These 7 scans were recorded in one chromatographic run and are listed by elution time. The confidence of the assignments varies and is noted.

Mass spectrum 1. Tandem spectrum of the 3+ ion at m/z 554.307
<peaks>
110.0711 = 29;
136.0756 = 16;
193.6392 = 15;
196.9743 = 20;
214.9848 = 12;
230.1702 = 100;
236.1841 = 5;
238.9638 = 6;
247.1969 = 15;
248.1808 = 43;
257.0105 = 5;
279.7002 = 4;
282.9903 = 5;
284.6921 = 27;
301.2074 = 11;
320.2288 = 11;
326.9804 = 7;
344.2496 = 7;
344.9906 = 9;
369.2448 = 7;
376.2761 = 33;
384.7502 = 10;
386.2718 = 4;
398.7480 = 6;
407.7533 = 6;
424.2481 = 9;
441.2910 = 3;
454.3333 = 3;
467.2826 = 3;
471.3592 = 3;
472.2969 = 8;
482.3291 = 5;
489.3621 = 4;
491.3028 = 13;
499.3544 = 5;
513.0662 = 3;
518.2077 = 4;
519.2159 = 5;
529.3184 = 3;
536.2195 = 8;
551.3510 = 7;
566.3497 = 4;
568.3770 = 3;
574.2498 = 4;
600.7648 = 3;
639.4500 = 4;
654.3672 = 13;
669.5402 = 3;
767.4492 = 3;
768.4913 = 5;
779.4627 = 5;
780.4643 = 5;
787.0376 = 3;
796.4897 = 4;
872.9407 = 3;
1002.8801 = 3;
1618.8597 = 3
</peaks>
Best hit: (+229.16)-RLS(+79.97)VEIYDK(+229.16)
Confidence: secure, 99%
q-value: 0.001 | From protein: Potassium channel subfamily K member 2 (KCNK2, O95069) | Organism: Homo sapiens | Observed mass: 1659.899 Da | Stretches of unproven order: S3-E5
Peak identities:
<peaks>
110.0711 = 29 "n/a";
136.0756 = 16 "Imm-Y";
193.6392 = 15 "b1++";
196.9743 = 20 "n/a";
214.9848 = 12 "n/a";
230.1702 = 100 "tag ion";
236.1841 = 5 "n/a";
238.9638 = 6 "n/a";
247.1969 = 15 "n/a";
248.1808 = 43 "n/a";
257.0105 = 5 "n/a";
279.7002 = 4 "n/a";
282.9903 = 5 "n/a";
284.6921 = 27 "b3-H3PO4++";
301.2074 = 11 "n/a";
320.2288 = 11 "n/a";
326.9804 = 7 "n/a";
344.2496 = 7 "n/a";
344.9906 = 9 "n/a";
369.2448 = 7 "n/a";
376.2761 = 33 "y1";
384.7502 = 10 "n/a";
386.2718 = 4 "b1";
398.7480 = 6 "b5-H3PO4++";
407.7533 = 6 "n/a";
424.2481 = 9 "n/a";
441.2910 = 3 "n/a";
454.3333 = 3 "n/a";
467.2826 = 3 "n/a";
471.3592 = 3 "a2";
472.2969 = 8 "n/a";
482.3291 = 5 "b2-NH3";
489.3621 = 4 "n/a";
491.3028 = 13 "y2";
499.3544 = 5 "b2";
513.0662 = 3 "n/a";
518.2077 = 4 "n/a";
519.2159 = 5 "n/a";
529.3184 = 3 "n/a";
536.2195 = 8 "n/a";
551.3510 = 7 "n/a";
566.3497 = 4 "n/a";
568.3770 = 3 "b3-H3PO4";
574.2498 = 4 "n/a";
600.7648 = 3 "n/a";
639.4500 = 4 "n/a";
654.3672 = 13 "y3";
669.5402 = 3 "n/a";
767.4492 = 3 "y4";
768.4913 = 5 "n/a";
779.4627 = 5 "n/a";
780.4643 = 5 "n/a";
787.0376 = 3 "n/a";
796.4897 = 4 "b5-H3PO4";
872.9407 = 3 "n/a";
1002.8801 = 3 "n/a";
1618.8597 = 3 "n/a"
</peaks>

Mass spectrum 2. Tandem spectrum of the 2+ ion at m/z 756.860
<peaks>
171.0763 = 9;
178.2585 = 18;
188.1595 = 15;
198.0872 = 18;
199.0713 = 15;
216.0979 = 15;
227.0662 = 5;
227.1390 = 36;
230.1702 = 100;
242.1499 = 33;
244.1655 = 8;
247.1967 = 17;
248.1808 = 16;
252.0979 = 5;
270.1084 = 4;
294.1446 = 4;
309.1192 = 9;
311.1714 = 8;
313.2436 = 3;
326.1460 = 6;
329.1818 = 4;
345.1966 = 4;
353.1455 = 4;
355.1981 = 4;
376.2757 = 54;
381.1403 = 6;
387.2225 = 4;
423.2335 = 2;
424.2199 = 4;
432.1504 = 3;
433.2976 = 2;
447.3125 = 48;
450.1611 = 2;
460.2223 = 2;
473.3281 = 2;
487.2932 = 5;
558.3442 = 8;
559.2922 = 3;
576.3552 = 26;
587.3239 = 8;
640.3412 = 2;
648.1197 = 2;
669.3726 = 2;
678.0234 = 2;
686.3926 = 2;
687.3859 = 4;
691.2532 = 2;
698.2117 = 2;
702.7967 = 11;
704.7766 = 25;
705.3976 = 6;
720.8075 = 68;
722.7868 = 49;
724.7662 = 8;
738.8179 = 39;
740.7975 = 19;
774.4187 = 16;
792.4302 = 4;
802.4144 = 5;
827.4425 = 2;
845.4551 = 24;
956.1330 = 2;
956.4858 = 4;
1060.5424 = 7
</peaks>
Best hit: (+42.01)-ALQSQAS(+79.97)EEAK(+229.16)
Confidence: favoured, 80%
Runners-up: (+42.01)-ALQS(+79.97)QASEEAK(+229.16) (outside chance, 20%)
Same sequence; the site is what is uncertain.
From protein: Monocarboxylate transporter 8 (SLC16A2, P36021) | Organism: Homo sapiens | Observed mass: 1511.705 Da
Peak identities, assuming the first:
<peaks>
171.0763 = 9 "n/a";
178.2585 = 18 "n/a";
188.1595 = 15 "n/a";
198.0872 = 18 "n/a";
199.0713 = 15 "n/a";
216.0979 = 15 "n/a";
227.0662 = 5 "n/a";
227.1390 = 36 "b2";
230.1702 = 100 "tag ion";
242.1499 = 33 "n/a";
244.1655 = 8 "n/a";
247.1967 = 17 "n/a";
248.1808 = 16 "n/a";
252.0979 = 5 "n/a";
270.1084 = 4 "n/a";
294.1446 = 4 "n/a";
309.1192 = 9 "n/a";
311.1714 = 8 "int. LQS-H2O";
313.2436 = 3 "n/a";
326.1460 = 6 "n/a";
329.1818 = 4 "int. LQS";
345.1966 = 4 "n/a";
353.1455 = 4 "n/a";
355.1981 = 4 "b3";
376.2757 = 54 "y1";
381.1403 = 6 "n/a";
387.2225 = 4 "n/a";
423.2335 = 2 "y6-H3PO4++";
424.2199 = 4 "b4-H2O";
432.1504 = 3 "n/a";
433.2976 = 2 "n/a";
447.3125 = 48 "y2";
450.1611 = 2 "n/a";
460.2223 = 2 "n/a";
473.3281 = 2 "n/a";
487.2932 = 5 "n/a";
558.3442 = 8 "y3-H2O";
559.2922 = 3 "n/a";
576.3552 = 26 "y3";
587.3239 = 8 "n/a";
640.3412 = 2 "n/a";
648.1197 = 2 "n/a";
669.3726 = 2 "n/a";
678.0234 = 2 "n/a";
686.3926 = 2 "n/a";
687.3859 = 4 "y4-H2O";
691.2532 = 2 "n/a";
698.2117 = 2 "n/a";
702.7967 = 11 "n/a";
704.7766 = 25 "n/a";
705.3976 = 6 "y4";
720.8075 = 68 "n/a";
722.7868 = 49 "n/a";
724.7662 = 8 "n/a";
738.8179 = 39 "n/a";
740.7975 = 19 "n/a";
774.4187 = 16 "y5-H3PO4";
792.4302 = 4 "n/a";
802.4144 = 5 "n/a";
827.4425 = 2 "n/a";
845.4551 = 24 "y6-H3PO4";
956.1330 = 2 "n/a";
956.4858 = 4 "n/a";
1060.5424 = 7 "y8-H3PO4"
</peaks>

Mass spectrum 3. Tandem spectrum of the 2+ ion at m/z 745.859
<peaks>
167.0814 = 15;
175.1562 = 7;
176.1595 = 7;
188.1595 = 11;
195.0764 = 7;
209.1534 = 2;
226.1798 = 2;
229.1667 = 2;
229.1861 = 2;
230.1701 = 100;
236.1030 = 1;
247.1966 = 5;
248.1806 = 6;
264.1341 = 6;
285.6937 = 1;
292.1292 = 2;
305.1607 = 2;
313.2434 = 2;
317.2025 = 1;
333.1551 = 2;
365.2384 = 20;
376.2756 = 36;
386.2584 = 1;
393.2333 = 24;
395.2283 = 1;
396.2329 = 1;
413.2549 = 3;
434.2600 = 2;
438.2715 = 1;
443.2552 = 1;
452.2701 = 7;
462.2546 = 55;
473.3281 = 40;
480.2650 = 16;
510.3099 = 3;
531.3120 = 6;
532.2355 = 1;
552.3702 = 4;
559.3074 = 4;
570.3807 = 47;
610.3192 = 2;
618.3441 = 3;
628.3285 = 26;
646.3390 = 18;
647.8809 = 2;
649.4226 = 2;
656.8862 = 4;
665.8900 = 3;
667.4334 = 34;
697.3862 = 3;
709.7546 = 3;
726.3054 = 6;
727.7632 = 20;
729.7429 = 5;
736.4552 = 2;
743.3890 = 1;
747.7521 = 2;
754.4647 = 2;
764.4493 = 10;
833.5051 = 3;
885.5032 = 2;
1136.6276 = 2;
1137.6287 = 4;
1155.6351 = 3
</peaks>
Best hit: (+229.16)-YS(+79.97)PS(+79.97)PPPK(+229.16)
Confidence: secure, 99%
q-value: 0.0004 | From protein: Serine/arginine repetitive matrix protein 1 (SRRM1, Q8IYB3) | Organism: Homo sapiens | Observed mass: 1489.703 Da | Stretches of unproven order: S2-S4
Peak identities:
<peaks>
167.0814 = 15 "n/a";
175.1562 = 7 "n/a";
176.1595 = 7 "n/a";
188.1595 = 11 "n/a";
195.0764 = 7 "n/a";
209.1534 = 2 "n/a";
226.1798 = 2 "n/a";
229.1667 = 2 "n/a";
229.1861 = 2 "n/a";
230.1701 = 100 "tag ion";
236.1030 = 1 "n/a";
247.1966 = 5 "n/a";
248.1806 = 6 "n/a";
264.1341 = 6 "n/a";
285.6937 = 1 "n/a";
292.1292 = 2 "n/a";
305.1607 = 2 "n/a";
313.2434 = 2 "n/a";
317.2025 = 1 "n/a";
333.1551 = 2 "n/a";
365.2384 = 20 "a1";
376.2756 = 36 "y1";
386.2584 = 1 "n/a";
393.2333 = 24 "b1";
395.2283 = 1 "n/a";
396.2329 = 1 "n/a";
413.2549 = 3 "n/a";
434.2600 = 2 "n/a";
438.2715 = 1 "n/a";
443.2552 = 1 "n/a";
452.2701 = 7 "n/a";
462.2546 = 55 "b2-H3PO4";
473.3281 = 40 "y2";
480.2650 = 16 "n/a";
510.3099 = 3 "n/a";
531.3120 = 6 "n/a";
532.2355 = 1 "a2";
552.3702 = 4 "y3-H2O";
559.3074 = 4 "b3-H3PO4";
570.3807 = 47 "y3";
610.3192 = 2 "n/a";
618.3441 = 3 "n/a";
628.3285 = 26 "n/a";
646.3390 = 18 "n/a";
647.8809 = 2 "n/a";
649.4226 = 2 "y4-H2O";
656.8862 = 4 "n/a";
665.8900 = 3 "n/a";
667.4334 = 34 "y4";
697.3862 = 3 "n/a";
709.7546 = 3 "n/a";
726.3054 = 6 "b4-H3PO4";
727.7632 = 20 "n/a";
729.7429 = 5 "n/a";
736.4552 = 2 "y5-H3PO4";
743.3890 = 1 "n/a";
747.7521 = 2 "n/a";
754.4647 = 2 "n/a";
764.4493 = 10 "n/a";
833.5051 = 3 "y6-H3PO4";
885.5032 = 2 "n/a";
1136.6276 = 2 "n/a";
1137.6287 = 4 "n/a";
1155.6351 = 3 "n/a"
</peaks>

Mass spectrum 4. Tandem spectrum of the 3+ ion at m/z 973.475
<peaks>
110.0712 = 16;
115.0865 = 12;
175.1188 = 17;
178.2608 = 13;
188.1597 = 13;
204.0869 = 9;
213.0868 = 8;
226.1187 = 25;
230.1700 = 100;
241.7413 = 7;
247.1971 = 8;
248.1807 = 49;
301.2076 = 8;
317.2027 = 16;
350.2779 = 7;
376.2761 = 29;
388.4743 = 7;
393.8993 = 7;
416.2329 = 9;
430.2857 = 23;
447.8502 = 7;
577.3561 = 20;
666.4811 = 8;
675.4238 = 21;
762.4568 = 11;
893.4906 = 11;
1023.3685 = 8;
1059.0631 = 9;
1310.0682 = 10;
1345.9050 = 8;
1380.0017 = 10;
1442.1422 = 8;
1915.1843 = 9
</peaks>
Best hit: (+229.16)-SLFTSQPS(+79.97)GEAEAPQTTDSPTTK(+229.16)
Confidence: uncertain, 45%
Runners-up: (+229.16)-SLFTSQPSGEAEAPQT(+79.97)TDSPTTK(+229.16) (outside chance, 20%); (+229.16)-SLFTSQPSGEAEAPQTT(+79.97)DSPTTK(+229.16) (outside chance, 15%)
Same sequence; the site is what is uncertain.
Observed mass: 2917.403 Da
Peak identities, assuming the first:
<peaks>
110.0712 = 16 "n/a";
115.0865 = 12 "n/a";
175.1188 = 17 "n/a";
178.2608 = 13 "n/a";
188.1597 = 13 "n/a";
204.0869 = 9 "n/a";
213.0868 = 8 "n/a";
226.1187 = 25 "n/a";
230.1700 = 100 "tag ion";
241.7413 = 7 "n/a";
247.1971 = 8 "n/a";
248.1807 = 49 "n/a";
301.2076 = 8 "n/a";
317.2027 = 16 "b1";
350.2779 = 7 "n/a";
376.2761 = 29 "y1";
388.4743 = 7 "n/a";
393.8993 = 7 "n/a";
416.2329 = 9 "n/a";
430.2857 = 23 "b2";
447.8502 = 7 "n/a";
577.3561 = 20 "b3";
666.4811 = 8 "n/a";
675.4238 = 21 "y4";
762.4568 = 11 "y5";
893.4906 = 11 "b6";
1023.3685 = 8 "n/a";
1059.0631 = 9 "n/a";
1310.0682 = 10 "n/a";
1345.9050 = 8 "n/a";
1380.0017 = 10 "n/a";
1442.1422 = 8 "n/a";
1915.1843 = 9 "n/a"
</peaks>

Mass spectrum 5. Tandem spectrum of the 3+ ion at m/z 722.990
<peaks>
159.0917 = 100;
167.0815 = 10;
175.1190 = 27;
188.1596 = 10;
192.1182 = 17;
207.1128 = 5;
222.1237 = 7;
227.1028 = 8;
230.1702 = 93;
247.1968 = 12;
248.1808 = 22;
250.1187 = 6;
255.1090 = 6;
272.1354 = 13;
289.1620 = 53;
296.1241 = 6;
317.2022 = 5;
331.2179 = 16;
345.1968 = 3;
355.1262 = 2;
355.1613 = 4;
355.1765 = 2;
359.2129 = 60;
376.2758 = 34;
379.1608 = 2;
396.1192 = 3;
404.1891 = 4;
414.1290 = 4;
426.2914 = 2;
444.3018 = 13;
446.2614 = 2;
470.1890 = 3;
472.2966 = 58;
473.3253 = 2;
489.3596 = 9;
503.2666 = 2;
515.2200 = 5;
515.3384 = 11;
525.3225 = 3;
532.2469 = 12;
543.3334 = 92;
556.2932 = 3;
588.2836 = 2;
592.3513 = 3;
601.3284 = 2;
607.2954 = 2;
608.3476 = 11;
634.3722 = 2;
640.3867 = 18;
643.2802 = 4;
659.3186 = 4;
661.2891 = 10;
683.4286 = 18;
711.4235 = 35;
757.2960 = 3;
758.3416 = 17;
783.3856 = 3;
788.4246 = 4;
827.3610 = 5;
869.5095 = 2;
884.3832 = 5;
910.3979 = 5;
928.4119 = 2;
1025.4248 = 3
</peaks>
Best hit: (+229.16)-ELAPAWEDTS(+79.97)PEQDNR
Confidence: probable, 90%
Runners-up: (+229.16)-ELAPAWEDT(+79.97)SPEQDNR (outside chance, 10%)
Same sequence; the site is what is uncertain.
From protein: Microtubule-associated protein 1A (MAP1A, P78559) | Organism: Homo sapiens | Observed mass: 2165.948 Da | Stretches of unproven order: W6-S10
Peak identities, assuming the first:
<peaks>
159.0917 = 100 "Imm-W";
167.0815 = 10 "n/a";
175.1190 = 27 "y1";
188.1596 = 10 "n/a";
192.1182 = 17 "n/a";
207.1128 = 5 "n/a";
222.1237 = 7 "n/a";
227.1028 = 8 "int. PE";
230.1702 = 93 "tag ion";
247.1968 = 12 "n/a";
248.1808 = 22 "n/a";
250.1187 = 6 "n/a";
255.1090 = 6 "n/a";
272.1354 = 13 "y2-NH3";
289.1620 = 53 "y2";
296.1241 = 6 "n/a";
317.2022 = 5 "n/a";
331.2179 = 16 "a1";
345.1968 = 3 "n/a";
355.1262 = 2 "n/a";
355.1613 = 4 "int. PEQ";
355.1765 = 2 "int. PAW";
359.2129 = 60 "b1";
376.2758 = 34 "n/a";
379.1608 = 2 "n/a";
396.1192 = 3 "n/a";
404.1891 = 4 "y3";
414.1290 = 4 "n/a";
426.2914 = 2 "n/a";
444.3018 = 13 "a2";
446.2614 = 2 "n/a";
470.1890 = 3 "int. PEQD";
472.2966 = 58 "b2";
473.3253 = 2 "n/a";
489.3596 = 9 "n/a";
503.2666 = 2 "n/a";
515.2200 = 5 "y4-NH3";
515.3384 = 11 "a3";
525.3225 = 3 "b3-H2O";
532.2469 = 12 "y4";
543.3334 = 92 "b3";
556.2932 = 3 "n/a";
588.2836 = 2 "n/a";
592.3513 = 3 "n/a";
601.3284 = 2 "n/a";
607.2954 = 2 "n/a";
608.3476 = 11 "n/a";
634.3722 = 2 "n/a";
640.3867 = 18 "b4";
643.2802 = 4 "y5-H2O";
659.3186 = 4 "n/a";
661.2891 = 10 "y5";
683.4286 = 18 "a5";
711.4235 = 35 "b5";
757.2960 = 3 "n/a";
758.3416 = 17 "y6";
783.3856 = 3 "n/a";
788.4246 = 4 "n/a";
827.3610 = 5 "y7-H3PO4";
869.5095 = 2 "n/a";
884.3832 = 5 "n/a";
910.3979 = 5 "n/a";
928.4119 = 2 "y8-H3PO4";
1025.4248 = 3 "n/a"
</peaks>

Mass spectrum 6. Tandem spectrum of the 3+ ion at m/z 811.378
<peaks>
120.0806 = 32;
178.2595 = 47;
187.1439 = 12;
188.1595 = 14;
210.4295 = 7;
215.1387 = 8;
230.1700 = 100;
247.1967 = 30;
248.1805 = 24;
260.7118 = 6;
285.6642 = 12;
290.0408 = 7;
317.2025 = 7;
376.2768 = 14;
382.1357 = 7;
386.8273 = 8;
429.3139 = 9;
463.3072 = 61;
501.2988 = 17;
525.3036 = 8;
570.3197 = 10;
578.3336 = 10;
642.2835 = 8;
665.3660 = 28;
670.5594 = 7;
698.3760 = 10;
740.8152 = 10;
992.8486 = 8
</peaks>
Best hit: (+229.16)-RDS(+79.97)QSSNEFLT(+79.97)ISDSK(+229.16)
Confidence: favoured, 70%
Runners-up: (+229.16)-RDS(+79.97)QSS(+79.97)NEFLTISDSK(+229.16) (outside chance, 5%); (+229.16)-RDS(+79.97)QS(+79.97)SNEFLTISDSK(+229.16) (outside chance, 5%)
Same sequence; the site is what is uncertain.
Observed mass: 2431.112 Da
Peak identities, assuming the first:
<peaks>
120.0806 = 32 "Imm-F";
178.2595 = 47 "n/a";
187.1439 = 12 "n/a";
188.1595 = 14 "n/a";
210.4295 = 7 "n/a";
215.1387 = 8 "n/a";
230.1700 = 100 "tag ion";
247.1967 = 30 "n/a";
248.1805 = 24 "n/a";
260.7118 = 6 "n/a";
285.6642 = 12 "b3-H3PO4++";
290.0408 = 7 "n/a";
317.2025 = 7 "n/a";
376.2768 = 14 "y1";
382.1357 = 7 "int. T(+79.97)IS";
386.8273 = 8 "n/a";
429.3139 = 9 "n/a";
463.3072 = 61 "y2";
501.2988 = 17 "b2";
525.3036 = 8 "n/a";
570.3197 = 10 "b3-H3PO4";
578.3336 = 10 "y3";
642.2835 = 8 "n/a";
665.3660 = 28 "y4";
670.5594 = 7 "n/a";
698.3760 = 10 "b4-H3PO4";
740.8152 = 10 "n/a";
992.8486 = 8 "n/a"
</peaks>

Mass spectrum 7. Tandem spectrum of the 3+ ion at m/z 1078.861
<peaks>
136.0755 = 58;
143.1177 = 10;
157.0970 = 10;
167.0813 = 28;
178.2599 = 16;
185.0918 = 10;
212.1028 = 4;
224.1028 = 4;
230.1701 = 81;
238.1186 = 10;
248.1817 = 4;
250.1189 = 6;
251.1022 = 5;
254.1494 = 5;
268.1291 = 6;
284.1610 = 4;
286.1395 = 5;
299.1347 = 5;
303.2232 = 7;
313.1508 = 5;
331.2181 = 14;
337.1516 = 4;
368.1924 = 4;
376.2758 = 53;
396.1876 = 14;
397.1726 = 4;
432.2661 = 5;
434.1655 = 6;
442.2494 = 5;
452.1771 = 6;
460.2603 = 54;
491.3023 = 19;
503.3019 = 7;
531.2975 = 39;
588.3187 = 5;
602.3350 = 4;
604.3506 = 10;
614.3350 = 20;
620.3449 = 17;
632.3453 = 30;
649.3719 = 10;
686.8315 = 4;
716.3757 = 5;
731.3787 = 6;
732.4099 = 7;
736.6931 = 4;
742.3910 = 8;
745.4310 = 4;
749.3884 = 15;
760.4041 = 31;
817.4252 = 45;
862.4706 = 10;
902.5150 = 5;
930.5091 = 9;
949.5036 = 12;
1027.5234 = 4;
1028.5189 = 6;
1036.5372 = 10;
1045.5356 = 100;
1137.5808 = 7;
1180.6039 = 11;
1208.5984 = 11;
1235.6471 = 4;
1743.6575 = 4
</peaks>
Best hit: (+229.16)-TEATQGLDYVPSAGTIS(+79.97)PTSSLEEDK(+229.16)
Confidence: favoured, 70%
Runners-up: (+229.16)-TEATQGLDYVPS(+79.97)AGTISPTSSLEEDK(+229.16) (outside chance, 15%); (+229.16)-TEATQGLDYVPSAGT(+79.97)ISPTSSLEEDK(+229.16) (outside chance, 10%)
Same sequence; the site is what is uncertain.
From protein: Microtubule-associated protein 1A (MAP1A, P78559) | Organism: Homo sapiens | Observed mass: 3233.561 Da
Peak identities, assuming the first:
<peaks>
136.0755 = 58 "Imm-Y";
143.1177 = 10 "n/a";
157.0970 = 10 "int. PS-CO";
167.0813 = 28 "int. PS-H2O";
178.2599 = 16 "n/a";
185.0918 = 10 "int. PS";
212.1028 = 4 "n/a";
224.1028 = 4 "n/a";
230.1701 = 81 "tag ion";
238.1186 = 10 "n/a";
248.1817 = 4 "n/a";
250.1189 = 6 "n/a";
251.1022 = 5 "n/a";
254.1494 = 5 "n/a";
268.1291 = 6 "n/a";
284.1610 = 4 "int. VPS";
286.1395 = 5 "int. GLD";
299.1347 = 5 "n/a";
303.2232 = 7 "a1";
313.1508 = 5 "int. PSAG";
331.2181 = 14 "b1";
337.1516 = 4 "n/a";
368.1924 = 4 "n/a";
376.2758 = 53 "y1";
396.1876 = 14 "n/a";
397.1726 = 4 "n/a";
432.2661 = 5 "a2";
434.1655 = 6 "n/a";
442.2494 = 5 "b2-H2O";
452.1771 = 6 "n/a";
460.2603 = 54 "b2";
491.3023 = 19 "y2";
503.3019 = 7 "a3";
531.2975 = 39 "b3";
588.3187 = 5 "n/a";
602.3350 = 4 "y3-H2O";
604.3506 = 10 "a4";
614.3350 = 20 "b4-H2O";
620.3449 = 17 "y3";
632.3453 = 30 "b4";
649.3719 = 10 "n/a";
686.8315 = 4 "n/a";
716.3757 = 5 "n/a";
731.3787 = 6 "y4-H2O";
732.4099 = 7 "a5";
736.6931 = 4 "n/a";
742.3910 = 8 "b5-H2O";
745.4310 = 4 "n/a";
749.3884 = 15 "y4";
760.4041 = 31 "b5";
817.4252 = 45 "b6";
862.4706 = 10 "y5";
902.5150 = 5 "a7";
930.5091 = 9 "b7";
949.5036 = 12 "y6";
1027.5234 = 4 "b8-H2O";
1028.5189 = 6 "b8-NH3";
1036.5372 = 10 "y7";
1045.5356 = 100 "b8";
1137.5808 = 7 "y8";
1180.6039 = 11 "a9";
1208.5984 = 11 "b9";
1235.6471 = 4 "n/a";
1743.6575 = 4 "n/a"
</peaks>

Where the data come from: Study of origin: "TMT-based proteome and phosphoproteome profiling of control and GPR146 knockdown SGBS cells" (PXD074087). Species: Homo sapiens. Sample conditions: strain: SGBS; material: preadipocyte cells; extract: TiO2-enriched phosphopeptides; multiplexed conditions: control and GPR146 knockdown, 3 replicates each. The digestion used trypsin. The fragmentation method was HCD, and the measurements were made on Orbitrap Fusion Lumos.